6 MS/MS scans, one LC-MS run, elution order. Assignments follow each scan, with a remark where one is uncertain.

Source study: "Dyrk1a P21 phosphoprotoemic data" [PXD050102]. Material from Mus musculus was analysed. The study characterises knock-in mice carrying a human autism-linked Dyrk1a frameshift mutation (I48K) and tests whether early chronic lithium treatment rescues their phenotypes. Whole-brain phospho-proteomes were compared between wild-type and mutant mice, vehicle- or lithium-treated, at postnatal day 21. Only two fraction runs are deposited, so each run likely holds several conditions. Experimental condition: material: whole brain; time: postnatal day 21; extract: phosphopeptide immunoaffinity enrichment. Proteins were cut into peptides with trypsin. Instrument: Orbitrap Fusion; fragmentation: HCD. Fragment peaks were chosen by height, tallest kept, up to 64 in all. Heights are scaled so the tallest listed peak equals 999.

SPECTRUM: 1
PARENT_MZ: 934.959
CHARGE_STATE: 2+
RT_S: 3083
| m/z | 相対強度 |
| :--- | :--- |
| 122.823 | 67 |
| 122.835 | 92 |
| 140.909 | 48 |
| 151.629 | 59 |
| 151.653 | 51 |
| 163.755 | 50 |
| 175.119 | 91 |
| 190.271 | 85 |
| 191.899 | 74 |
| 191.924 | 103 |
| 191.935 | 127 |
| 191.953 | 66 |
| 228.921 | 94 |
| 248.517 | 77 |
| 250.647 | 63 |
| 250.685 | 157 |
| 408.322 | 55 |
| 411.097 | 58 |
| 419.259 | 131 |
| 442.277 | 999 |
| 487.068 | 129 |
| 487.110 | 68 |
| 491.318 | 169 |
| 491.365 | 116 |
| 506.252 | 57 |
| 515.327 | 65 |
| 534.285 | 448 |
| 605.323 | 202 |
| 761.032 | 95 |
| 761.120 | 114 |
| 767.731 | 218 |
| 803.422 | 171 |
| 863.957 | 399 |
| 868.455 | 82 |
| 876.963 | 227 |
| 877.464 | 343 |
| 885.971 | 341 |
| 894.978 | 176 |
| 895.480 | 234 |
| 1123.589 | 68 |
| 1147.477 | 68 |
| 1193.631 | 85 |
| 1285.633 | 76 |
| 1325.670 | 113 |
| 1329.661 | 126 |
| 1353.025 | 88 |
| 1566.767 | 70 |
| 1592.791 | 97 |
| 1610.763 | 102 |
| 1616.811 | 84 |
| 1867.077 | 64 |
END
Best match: (tmtpro)-NDAPTPGTSTT(ph)PGLR (confidence 65%); or (tmtpro)-NDAPTPGTS(ph)TTPGLR (confidence 15%); or (tmtpro)-NDAPTPGT(ph)STTPGLR (confidence 5%); or (tmtpro)-NDAPTPGTST(ph)TPGLR (confidence 5%)
Positional isomers that this scan does not fully resolve.
Protein match: Transducin-like enhancer protein 3 (Tle3, Q08122) | Precursor neutral mass: 1867.903 Da
Peak annotations for the first candidate: 442.277 (y4), 534.285 (b2), 885.971 (precursor-H3PO4++), 605.323 (b3), 803.422 (b5), 419.259 (b1), 1329.661 (b11-H3PO4), 175.119 (y1)

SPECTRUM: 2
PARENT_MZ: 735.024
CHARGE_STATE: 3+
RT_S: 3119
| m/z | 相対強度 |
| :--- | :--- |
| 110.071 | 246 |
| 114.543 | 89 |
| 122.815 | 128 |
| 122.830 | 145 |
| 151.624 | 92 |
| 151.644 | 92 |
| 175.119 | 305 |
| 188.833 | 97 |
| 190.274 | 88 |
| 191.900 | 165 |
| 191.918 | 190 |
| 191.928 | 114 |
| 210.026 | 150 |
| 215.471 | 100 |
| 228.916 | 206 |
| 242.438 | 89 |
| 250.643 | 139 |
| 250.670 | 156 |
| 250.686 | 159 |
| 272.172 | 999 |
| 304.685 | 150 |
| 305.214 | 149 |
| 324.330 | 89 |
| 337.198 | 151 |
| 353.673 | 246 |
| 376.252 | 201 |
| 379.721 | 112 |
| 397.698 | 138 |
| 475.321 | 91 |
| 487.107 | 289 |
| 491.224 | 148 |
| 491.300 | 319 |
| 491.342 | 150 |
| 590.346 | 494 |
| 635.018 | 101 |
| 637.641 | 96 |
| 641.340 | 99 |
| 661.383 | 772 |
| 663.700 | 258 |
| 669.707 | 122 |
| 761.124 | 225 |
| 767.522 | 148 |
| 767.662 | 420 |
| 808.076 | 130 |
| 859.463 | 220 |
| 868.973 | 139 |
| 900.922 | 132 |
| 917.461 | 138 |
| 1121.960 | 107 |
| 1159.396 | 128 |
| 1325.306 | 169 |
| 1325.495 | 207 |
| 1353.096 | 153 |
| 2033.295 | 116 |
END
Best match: (tmtpro)-AVDAPPSSVTST(ph)PRT(ph)PR (confidence 55%); or (tmtpro)-AVDAPPSS(ph)VTSTPRT(ph)PR (confidence 10%); or (tmtpro)-AVDAPPS(ph)SVTSTPRT(ph)PR (confidence 10%); or (tmtpro)-AVDAPPSSVTS(ph)TPRT(ph)PR (confidence 10%)
Positional isomers that this scan does not fully resolve.
Protein match: CAP-Gly domain-containing linker protein 3 (Clip3, B9EHT4) | Precursor neutral mass: 2202.050 Da
Peak annotations for the first candidate: 272.172 (y2), 661.383 (b4), 590.346 (b3), 175.119 (y1), 353.673 (y5++), 376.252 (b1), 304.685 (y5-H3PO4++), 305.214 (whole tag), 917.461 (b15-H3PO4++), 475.321 (b2)

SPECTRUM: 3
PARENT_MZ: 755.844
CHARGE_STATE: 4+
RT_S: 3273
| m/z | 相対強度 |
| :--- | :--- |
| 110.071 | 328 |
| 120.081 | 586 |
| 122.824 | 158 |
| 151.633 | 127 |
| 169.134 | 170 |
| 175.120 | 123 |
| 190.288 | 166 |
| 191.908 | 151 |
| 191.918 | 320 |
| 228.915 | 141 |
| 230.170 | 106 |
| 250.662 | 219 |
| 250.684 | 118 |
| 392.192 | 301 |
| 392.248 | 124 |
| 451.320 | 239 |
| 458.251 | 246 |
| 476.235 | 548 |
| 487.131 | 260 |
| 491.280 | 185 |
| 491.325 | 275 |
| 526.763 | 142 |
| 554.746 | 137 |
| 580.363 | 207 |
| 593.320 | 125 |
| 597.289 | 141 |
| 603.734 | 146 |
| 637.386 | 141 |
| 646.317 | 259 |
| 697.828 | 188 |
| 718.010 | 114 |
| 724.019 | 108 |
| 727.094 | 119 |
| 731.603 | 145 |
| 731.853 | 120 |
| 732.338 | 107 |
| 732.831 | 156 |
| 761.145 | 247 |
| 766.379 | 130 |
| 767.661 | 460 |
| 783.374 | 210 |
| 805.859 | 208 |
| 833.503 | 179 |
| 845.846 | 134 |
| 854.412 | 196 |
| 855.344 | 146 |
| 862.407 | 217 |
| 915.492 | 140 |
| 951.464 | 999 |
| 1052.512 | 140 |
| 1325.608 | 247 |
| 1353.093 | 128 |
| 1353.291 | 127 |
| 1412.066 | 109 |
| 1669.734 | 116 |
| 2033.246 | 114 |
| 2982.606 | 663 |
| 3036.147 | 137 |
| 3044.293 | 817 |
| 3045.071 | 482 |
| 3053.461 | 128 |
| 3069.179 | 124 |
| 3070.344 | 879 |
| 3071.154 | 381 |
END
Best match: (tmtpro)-NSSPRS(ph)PT(ph)NSSEIFTPAHEENVR (confidence 50%); or (tmtpro)-NSSPRS(ph)PTNS(ph)SEIFTPAHEENVR (confidence 35%); or (tmtpro)-NSSPRS(ph)PTNSS(ph)EIFTPAHEENVR (confidence 10%)
Positional isomers that this scan does not fully resolve.
Protein match: Mapk-regulated corepressor-interacting protein 1 (Mcrip1, Q3UGS4) | Precursor neutral mass: 3019.347 Da
Peak annotations for the first candidate: 951.464 (y8), 120.081 (imm(F)), 476.235 (y8++), 110.071 (imm(H)), 392.192 (y6++), 646.317 (y5), 458.251 (b6-H3PO4++), 862.407 (b13-H3PO4++), 783.374 (y6), 805.859 (b12-H3PO4++), 854.412 (y7), 697.828 (b10-H3PO4++), 526.763 (y9++), 597.289 (b8-H3PO4++), 1052.512 (y9), 915.492 (b6-H3PO4), 845.846 (b12-H2O++), 593.320 (b3), 175.120 (y1)

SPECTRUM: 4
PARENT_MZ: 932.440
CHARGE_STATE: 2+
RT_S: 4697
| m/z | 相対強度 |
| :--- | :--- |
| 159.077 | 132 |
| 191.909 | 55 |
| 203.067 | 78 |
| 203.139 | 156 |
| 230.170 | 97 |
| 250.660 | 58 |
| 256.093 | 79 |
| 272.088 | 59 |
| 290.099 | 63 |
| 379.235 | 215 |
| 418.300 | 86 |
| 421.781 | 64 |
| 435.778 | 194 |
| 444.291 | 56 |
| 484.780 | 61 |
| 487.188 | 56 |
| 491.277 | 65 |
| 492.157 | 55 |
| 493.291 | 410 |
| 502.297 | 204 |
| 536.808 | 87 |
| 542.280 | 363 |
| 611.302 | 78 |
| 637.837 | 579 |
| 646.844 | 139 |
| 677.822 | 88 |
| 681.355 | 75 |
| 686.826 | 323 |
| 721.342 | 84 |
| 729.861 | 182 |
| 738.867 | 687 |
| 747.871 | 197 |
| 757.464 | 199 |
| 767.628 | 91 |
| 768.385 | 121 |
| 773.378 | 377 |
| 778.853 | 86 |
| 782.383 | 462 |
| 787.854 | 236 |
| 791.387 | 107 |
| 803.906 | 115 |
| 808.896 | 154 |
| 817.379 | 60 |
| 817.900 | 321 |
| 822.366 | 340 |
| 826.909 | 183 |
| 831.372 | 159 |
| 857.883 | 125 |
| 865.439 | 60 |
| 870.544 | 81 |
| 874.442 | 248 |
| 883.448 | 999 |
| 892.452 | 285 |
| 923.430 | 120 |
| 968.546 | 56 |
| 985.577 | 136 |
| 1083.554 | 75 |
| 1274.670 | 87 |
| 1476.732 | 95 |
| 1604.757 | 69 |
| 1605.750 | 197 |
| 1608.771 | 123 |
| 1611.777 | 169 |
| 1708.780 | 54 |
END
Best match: (tmtpro)-LRNS(ph)LDSSDSDSAL (confidence 99%)
Explained intensity: 54% | Precursor neutral mass: 1862.865 Da | Order not shown by the fragments: R2-D6, S7-D9, S10-D11, A13-L14
Peak annotations: 883.448 (precursor-H3PO4++), 738.867 (b11-H3PO4++), 637.837 (b9-H3PO4++), 782.383 (b12-H3PO4++), 822.366 (b12-H2O++), 686.826 (b9++), 817.900 (b13-H3PO4++), 787.854 (b11++), 757.464 (b4-H3PO4), 831.372 (b12++), 203.139 (y2), 985.577 (b6-H3PO4), 159.077 (int SA), 857.883 (b13-H2O++), 923.430 (precursor-H2O++), 1476.732 (b11-H3PO4), 677.822 (b9-H2O++), 536.808 (b7-H3PO4++), 1274.670 (b9-H3PO4), 778.853 (b11-H2O++), 418.300 (b1), 721.342 (b10-H2O++), 870.544 (b5-H3PO4), 203.067 (int DS), 1083.554 (b6), 681.355 (b10-H3PO4++), 290.099 (int DSS), 272.088 (int DSS-H2O)

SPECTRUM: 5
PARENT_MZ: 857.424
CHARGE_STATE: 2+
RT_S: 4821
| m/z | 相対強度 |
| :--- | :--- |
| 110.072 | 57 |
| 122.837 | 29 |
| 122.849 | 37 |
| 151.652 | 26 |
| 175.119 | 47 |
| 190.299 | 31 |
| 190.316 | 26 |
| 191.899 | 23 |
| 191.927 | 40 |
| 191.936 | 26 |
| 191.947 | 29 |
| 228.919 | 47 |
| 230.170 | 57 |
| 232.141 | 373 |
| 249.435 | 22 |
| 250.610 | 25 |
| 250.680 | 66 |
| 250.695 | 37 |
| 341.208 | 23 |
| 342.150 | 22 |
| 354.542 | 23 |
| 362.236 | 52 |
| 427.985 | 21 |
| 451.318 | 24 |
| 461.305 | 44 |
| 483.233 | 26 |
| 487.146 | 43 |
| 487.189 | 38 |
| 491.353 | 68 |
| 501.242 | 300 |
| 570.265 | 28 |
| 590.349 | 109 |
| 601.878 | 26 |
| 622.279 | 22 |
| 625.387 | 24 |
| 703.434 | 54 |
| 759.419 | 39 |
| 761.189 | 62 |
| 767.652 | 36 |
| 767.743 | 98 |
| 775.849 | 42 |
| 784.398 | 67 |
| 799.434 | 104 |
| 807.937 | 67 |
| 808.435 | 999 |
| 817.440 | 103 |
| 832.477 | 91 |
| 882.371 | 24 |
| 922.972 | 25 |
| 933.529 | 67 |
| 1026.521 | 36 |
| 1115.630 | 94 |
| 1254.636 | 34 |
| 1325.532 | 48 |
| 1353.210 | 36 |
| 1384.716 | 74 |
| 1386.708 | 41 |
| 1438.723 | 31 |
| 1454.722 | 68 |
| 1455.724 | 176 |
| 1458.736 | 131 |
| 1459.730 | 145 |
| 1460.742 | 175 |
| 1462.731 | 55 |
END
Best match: (tmtpro)-GVEIETIS(ph)PGDGR (confidence 99%)
Explained intensity: 50% | Protein match: Peptidyl-prolyl cis-trans isomerase FKBP1B (Fkbp1b, Q9Z2I2) | Precursor neutral mass: 1712.833 Da | Order not shown by the fragments: I7-S8, P9-D11
Peak annotations: 808.435 (precursor-H3PO4++), 232.141 (y2), 501.242 (y5), 590.349 (b3), 1115.630 (b8-H3PO4), 832.477 (b5), 933.529 (b6), 784.398 (y8-H3PO4), 703.434 (b4), 362.236 (b1), 175.119 (y1), 461.305 (b2), 1026.521 (y10-H3PO4), 1254.636 (y12-H3PO4), 570.265 (y6-H3PO4), 483.233 (y5-H2O), 882.371 (y8)

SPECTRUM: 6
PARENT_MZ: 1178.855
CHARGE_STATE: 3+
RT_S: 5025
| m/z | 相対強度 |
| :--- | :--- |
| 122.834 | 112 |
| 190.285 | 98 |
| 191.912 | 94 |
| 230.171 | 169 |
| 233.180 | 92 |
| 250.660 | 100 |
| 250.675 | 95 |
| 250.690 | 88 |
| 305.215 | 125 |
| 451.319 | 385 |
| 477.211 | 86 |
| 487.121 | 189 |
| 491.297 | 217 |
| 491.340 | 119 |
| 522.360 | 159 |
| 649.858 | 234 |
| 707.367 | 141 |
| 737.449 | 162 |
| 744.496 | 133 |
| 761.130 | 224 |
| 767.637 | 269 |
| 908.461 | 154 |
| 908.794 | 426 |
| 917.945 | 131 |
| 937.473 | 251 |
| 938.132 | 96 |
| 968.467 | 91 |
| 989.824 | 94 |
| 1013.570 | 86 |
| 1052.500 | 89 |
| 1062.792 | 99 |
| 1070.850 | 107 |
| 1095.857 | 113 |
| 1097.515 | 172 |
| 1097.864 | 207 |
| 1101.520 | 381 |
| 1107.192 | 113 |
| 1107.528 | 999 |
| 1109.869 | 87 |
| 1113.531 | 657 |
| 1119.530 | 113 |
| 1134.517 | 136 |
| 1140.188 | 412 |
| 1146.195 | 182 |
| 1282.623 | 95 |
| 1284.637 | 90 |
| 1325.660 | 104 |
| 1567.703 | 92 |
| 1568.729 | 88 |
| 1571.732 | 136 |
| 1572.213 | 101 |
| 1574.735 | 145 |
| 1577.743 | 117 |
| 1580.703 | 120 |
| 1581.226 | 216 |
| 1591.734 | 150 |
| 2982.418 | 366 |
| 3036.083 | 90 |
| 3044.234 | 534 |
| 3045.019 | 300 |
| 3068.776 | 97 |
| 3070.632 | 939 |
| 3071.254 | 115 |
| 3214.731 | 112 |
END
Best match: (ac)-S(ph)SSSSSS(ph)PK(tmtpro)EETYEEDREFESQAK(tmtpro) (confidence 10%); or (ac)-SS(ph)SSSSS(ph)PK(tmtpro)EETYEEDREFESQAK(tmtpro) (confidence 10%); or (ac)-SSSS(ph)SSS(ph)PK(tmtpro)EETYEEDREFESQAK(tmtpro) (confidence 10%); or (ac)-SSS(ph)SSSS(ph)PK(tmtpro)EETYEEDREFESQAK(tmtpro) (confidence 5%)
Positional isomers that this scan does not fully resolve.
Precursor neutral mass: 3533.543 Da
Peak annotations for the first candidate: 451.319 (y1), 649.858 (y8++), 1146.195 (precursor-H3PO4+++), 1097.515 (y15++), 737.449 (y4), 522.360 (y2), 707.367 (y9++), 917.945 (y12++), 305.215 (whole tag), 1567.703 (y21-NH3++), 968.467 (y13++), 1013.570 (y6)